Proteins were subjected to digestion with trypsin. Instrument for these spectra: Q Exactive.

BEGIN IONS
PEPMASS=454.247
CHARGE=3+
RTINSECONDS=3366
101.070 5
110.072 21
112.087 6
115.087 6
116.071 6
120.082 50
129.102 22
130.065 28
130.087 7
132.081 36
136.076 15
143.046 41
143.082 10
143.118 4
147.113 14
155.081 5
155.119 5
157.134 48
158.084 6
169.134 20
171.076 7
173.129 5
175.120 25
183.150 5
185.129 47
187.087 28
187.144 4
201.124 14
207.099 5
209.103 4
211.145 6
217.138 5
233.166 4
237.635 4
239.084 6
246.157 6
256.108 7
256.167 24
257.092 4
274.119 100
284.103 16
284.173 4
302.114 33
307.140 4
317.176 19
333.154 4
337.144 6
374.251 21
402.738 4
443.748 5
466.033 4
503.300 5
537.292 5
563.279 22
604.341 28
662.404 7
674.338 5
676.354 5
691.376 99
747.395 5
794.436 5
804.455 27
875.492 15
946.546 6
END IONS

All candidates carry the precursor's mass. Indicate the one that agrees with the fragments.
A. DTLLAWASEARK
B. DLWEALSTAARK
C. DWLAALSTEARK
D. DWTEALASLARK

Option C: DWLAALSTEARK.

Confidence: 0.99
Matched peaks:
274.119,a2
691.376,y6
302.114,b2
604.341,y5
804.455,y7
256.167,internal LAA
129.102,y1-H2O
374.251,y3
284.103,b2-H2O
875.492,y8
147.113,y1
130.087,y1-NH3
112.087,imm R-NH3
946.546,y9
503.300,y4
674.338,y6-NH3
402.738,y7++